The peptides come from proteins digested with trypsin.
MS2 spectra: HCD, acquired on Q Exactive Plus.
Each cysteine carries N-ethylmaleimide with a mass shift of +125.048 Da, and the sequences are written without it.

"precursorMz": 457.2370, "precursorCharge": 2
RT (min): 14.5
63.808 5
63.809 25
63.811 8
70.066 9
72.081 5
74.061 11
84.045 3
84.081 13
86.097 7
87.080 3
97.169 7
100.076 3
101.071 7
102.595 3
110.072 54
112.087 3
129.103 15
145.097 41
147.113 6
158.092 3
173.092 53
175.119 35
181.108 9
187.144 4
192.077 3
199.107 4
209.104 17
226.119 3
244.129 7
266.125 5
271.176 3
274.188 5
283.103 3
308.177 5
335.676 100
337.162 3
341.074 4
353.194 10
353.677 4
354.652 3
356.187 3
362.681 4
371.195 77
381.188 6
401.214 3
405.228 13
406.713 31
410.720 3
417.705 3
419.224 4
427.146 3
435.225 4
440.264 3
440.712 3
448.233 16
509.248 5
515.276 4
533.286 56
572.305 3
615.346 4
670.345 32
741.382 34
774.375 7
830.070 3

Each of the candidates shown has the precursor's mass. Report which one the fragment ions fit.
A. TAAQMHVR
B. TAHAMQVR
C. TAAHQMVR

Candidate C, TAAHQMVR. Matched b and y ions stand at 9 for A, 8 for B and 13 for C.

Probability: 0.99
Peak identities: [(175.119, "y1 +R"), (274.188, "y2 +V"), (405.228, "y3 +M"), (533.286, "y4 +Q"), (670.345, "y5 +H"), (335.676, "y5 2+"), (741.382, "y6 +A"), (371.195, "y6 2+"), (406.713, "y7 2+ +A"), (173.092, "b2 +TA"), (244.129, "b3 +A"), (381.188, "b4 +H"), (509.248, "b5 +Q"), (158.092, "y1-NH3"), (515.276, "y4-H2O"), (362.681, "y6-NH3 2+"), (226.119, "b3-H2O"), (74.061, "a1"), (145.097, "a2"), (353.194, "a4"), (448.233, "parent-H2O 2+"), (181.108, "internal-AH-CO"), (209.104, "internal-AH"), (266.125, "internal-HQ"), (337.162, "internal-AHQ"), (72.081, "imm(V)"), (84.045, "imm(Q-NH3)"), (101.071, "imm(Q)"), (110.072, "imm(H)"), (112.087, "imm(R-NH3)")]